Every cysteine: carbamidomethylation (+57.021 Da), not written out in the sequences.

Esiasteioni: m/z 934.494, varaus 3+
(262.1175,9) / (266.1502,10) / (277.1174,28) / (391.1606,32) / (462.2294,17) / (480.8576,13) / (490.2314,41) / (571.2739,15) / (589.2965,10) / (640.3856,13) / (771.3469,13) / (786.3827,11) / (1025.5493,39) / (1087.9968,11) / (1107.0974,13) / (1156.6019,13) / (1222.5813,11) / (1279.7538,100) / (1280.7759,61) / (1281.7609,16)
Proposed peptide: GGFEVVYPSVSAEAEPPVAVVDKVVEK (tentative)
Neutral mass: 2800.460 Da
Assignments: 262.1175 = b3, 277.1174 = FE internal, 391.1606 = b4, 490.2314 = b5, 571.2739 = PSVSAE internal, 589.2965 = b6, 640.3856 = y12++, 1025.5493 = y20++, 1107.0974 = y21++, 1156.6019 = y22++, 1279.7538 = y12

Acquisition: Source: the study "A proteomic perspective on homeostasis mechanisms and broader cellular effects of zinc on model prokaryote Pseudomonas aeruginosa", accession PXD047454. Taxon: Pseudomonas aeruginosa PAO1. The sample was digested using trypsin. MS used: Q Exactive.